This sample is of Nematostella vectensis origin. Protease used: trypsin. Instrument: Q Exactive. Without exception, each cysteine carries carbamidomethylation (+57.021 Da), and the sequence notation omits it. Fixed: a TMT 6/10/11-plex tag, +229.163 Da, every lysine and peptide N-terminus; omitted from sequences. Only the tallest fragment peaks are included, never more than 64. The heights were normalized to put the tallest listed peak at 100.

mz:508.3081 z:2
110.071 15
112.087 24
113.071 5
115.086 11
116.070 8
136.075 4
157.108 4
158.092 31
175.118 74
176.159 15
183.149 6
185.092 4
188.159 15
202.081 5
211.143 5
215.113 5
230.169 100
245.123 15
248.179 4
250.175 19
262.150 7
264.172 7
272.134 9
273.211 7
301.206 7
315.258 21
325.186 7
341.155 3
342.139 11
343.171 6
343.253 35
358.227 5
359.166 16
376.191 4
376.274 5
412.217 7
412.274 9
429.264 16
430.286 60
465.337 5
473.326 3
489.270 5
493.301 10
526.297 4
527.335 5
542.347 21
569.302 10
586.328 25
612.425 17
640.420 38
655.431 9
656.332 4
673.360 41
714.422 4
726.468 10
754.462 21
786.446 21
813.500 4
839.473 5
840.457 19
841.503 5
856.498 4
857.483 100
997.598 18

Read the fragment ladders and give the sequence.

Charge 2+ and m/z 508.3081 put the neutral mass of the precursor at 1014.602 Da.

y series, C-terminal end first, starting from the mass of water plus a proton (19.018):
y1 175.118: +156.100 = R
y2 262.150: +87.032 = S
y3 376.191: +114.041 = N
y5 586.328: +210.137 = possibly L/I + P (order not shown)
y6 673.360: +87.032 = S
Gap between the last y ion and the whole peptide (MH+): 342.25 = L/I with the terminal +229.16

Here is the b series, read from the N-terminus and starting from a proton (1.007):
b1 343.253: +342.246 = L/I with the terminal +229.16
b2 430.286: +87.033 = S
b3 527.335: +97.049 = P
b4 640.420: +113.085 = L/I
b5 754.462: +114.042 = N
From: last b ion; to: whole peptide (MH+ - H2O); difference: 243.14 = possibly R + S (order not shown)

For the matched peptide, LSPINSR, the calculated mass is 1014.602 Da. These steps cannot tell L from I.

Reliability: firm
Ions assigned: imm(R-NH3) (112.087); y1-H2O (157.108); y1-NH3 (158.092); y1 (175.118); int. PI-CO (183.149); int. SP (185.092); int. NS (202.081); int. PI (211.143); cleaved tag (230.169); y2-NH3 (245.123); y2 (262.150); a1 (315.258); int. PIN (325.186); b1 (343.253); y3-NH3 (359.166); y3 (376.191); int. SPIN (412.217); b2-H2O (412.274); b2 (430.286); b3 (527.335); y5-NH3 (569.302); y5 (586.328); a4 (612.425); b4 (640.420); y6-NH3 (656.332); y6 (673.360); a5 (726.468); b5 (754.462)